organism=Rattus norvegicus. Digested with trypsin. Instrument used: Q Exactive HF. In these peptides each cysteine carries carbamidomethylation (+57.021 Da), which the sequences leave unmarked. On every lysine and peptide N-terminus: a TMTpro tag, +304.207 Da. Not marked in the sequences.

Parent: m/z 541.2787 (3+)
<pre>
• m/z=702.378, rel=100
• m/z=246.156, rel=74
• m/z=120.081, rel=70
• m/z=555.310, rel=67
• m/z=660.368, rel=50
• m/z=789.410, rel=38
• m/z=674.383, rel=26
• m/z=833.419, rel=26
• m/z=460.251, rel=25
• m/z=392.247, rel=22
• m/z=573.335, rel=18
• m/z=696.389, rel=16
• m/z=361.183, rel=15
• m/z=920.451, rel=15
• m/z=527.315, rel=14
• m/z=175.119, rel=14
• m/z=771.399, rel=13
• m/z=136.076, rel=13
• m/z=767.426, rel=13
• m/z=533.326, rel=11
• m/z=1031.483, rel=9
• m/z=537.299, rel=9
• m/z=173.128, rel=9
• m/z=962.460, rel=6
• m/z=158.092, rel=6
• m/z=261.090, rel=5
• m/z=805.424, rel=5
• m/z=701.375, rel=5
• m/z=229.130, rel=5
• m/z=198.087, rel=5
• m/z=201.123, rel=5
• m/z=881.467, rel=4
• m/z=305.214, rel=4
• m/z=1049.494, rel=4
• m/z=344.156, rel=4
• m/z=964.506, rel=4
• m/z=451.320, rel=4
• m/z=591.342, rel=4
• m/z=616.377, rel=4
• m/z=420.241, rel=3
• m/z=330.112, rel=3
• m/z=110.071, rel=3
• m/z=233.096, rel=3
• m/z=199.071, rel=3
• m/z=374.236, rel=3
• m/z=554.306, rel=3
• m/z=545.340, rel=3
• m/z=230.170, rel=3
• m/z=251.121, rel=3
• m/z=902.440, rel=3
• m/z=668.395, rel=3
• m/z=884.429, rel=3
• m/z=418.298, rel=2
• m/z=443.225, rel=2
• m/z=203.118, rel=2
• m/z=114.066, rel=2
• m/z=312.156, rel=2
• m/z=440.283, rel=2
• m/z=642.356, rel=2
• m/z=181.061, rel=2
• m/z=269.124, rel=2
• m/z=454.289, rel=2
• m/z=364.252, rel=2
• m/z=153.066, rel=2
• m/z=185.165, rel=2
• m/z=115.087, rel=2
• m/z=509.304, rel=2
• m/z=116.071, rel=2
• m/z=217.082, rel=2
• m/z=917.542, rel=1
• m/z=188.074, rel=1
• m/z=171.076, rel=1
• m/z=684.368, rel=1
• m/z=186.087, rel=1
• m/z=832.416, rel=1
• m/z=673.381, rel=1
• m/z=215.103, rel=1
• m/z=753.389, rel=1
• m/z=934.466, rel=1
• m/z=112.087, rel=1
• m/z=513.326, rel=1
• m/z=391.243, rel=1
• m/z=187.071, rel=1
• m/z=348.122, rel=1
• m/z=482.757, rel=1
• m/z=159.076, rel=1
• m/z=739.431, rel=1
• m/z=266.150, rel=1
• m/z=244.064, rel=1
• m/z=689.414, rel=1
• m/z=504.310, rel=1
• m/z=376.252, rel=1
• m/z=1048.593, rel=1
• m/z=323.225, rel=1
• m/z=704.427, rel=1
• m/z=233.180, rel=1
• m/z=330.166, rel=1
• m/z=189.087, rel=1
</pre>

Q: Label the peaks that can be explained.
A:
112.087 imm R-NH3
120.081 imm F
136.076 imm Y
158.092 y1-NH3
159.076 DA-CO internal
173.128 SL-CO internal
175.119 y1
187.071 DA internal
189.087 ES-CO internal
199.071 ES-H2O internal
201.123 SL internal
215.103 VD internal
217.082 ES internal
229.130 y2-NH3
233.096 ME-CO internal
246.156 y2
261.090 ME internal
305.214 intact tag
312.156 ESL-H2O internal
330.112 MES-H2O internal
330.166 ESL internal
344.156 y3-NH3
348.122 MES internal
361.183 y3
364.252 a1
392.247 b1
443.225 y4-NH3
460.251 y4
527.315 a2
537.299 b2-H2O
555.310 b2
573.335 y5
642.356 y6-H2O
660.368 y6
674.383 a3
684.368 b3-H2O
702.378 b3
771.399 y7-H2O
789.410 y7
805.424 a4
833.419 b4
902.440 y8-H2O
920.451 y8
934.466 a5
962.460 b5
1031.483 b6-H2O
1049.494 b6

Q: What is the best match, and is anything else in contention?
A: SYFMESLVDAR
Assignment confidence: 0.99

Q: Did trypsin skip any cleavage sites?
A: It has none.

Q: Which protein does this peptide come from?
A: Liprin-alpha-3 (Ppfia3, Q91Z79), residues 970 to 980 (other genes whose proteins hold it: 1).